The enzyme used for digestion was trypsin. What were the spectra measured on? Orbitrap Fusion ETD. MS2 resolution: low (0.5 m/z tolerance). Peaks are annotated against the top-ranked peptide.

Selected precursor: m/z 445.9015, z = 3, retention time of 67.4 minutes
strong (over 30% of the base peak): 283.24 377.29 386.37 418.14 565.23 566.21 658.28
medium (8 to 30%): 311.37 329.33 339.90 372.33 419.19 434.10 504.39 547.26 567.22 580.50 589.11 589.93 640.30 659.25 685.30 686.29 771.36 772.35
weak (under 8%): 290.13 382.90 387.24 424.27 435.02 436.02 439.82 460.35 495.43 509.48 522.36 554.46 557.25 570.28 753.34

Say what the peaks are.
290.13 [y2 +DR] | 418.14 [y3 +Q] | 565.23 [y4 +F] | 283.24 [y4(2+)] | 339.90 [y5(2+) +L] | 504.39 [y8(2+) +IDT] | 557.25 [b6] | 658.28 [b7 +T] | 771.36 [b8 +L] | 386.37 [b8(2+)] | 547.26 [y4-H2O] | 424.27 [b5-H2O] | 640.30 [b7-H2O] | 753.34 [b8-H2O] | 377.29 [b8-H2O(2+)] | 419.19 [y3 M+1] | 566.21 [y4 M+1] | 659.25 [b7 M+1] | 772.35 [b8 M+1]

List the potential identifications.
ASGIIDTLFQDR, probability 0.99

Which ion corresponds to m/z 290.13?
m/z 290.13 is y2: the last 2 residues (DR), charge 1+.